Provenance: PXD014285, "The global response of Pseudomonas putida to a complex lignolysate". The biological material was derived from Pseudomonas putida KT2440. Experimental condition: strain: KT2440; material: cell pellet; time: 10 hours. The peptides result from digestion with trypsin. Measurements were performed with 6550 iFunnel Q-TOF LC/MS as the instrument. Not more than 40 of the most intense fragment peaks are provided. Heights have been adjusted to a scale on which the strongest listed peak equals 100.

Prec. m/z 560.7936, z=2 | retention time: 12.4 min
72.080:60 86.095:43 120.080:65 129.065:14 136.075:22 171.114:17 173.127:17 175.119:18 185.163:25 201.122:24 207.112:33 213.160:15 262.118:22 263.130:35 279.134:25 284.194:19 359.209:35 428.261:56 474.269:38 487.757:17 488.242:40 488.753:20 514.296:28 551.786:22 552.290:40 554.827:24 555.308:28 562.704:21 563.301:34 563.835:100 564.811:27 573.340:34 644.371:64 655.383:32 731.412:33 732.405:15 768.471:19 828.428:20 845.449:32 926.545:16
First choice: GAFNSAVDALR - probable
Mods: none
Molecular formula: C48H77N15O16
Calculated mass: 1119.5673 Da
Error: +4.8 ppm
Matched intensity: 43%
Backbone bonds with an ion: 7 of 10
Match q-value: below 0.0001
Species: Pseudomonas putida
Observed mass: 1119.573 Da
Residues whose order the peaks leave open: G1-A2, D8-L10
Identified fragments: 72.080 imm V | 86.095 imm L/I | 120.080 imm F | 129.065 b2+ | 171.114 int. AV | 175.119 y1+ | 262.118 int. FN | 474.269 y4+ | 487.757 y9-H2O++ | 488.242 y9-NH3++ | 551.786 precursor-H2O++ | 573.340 y5+ | 644.371 y6+ | 731.412 y7+ | 828.428 y8-NH3+ | 845.449 y8+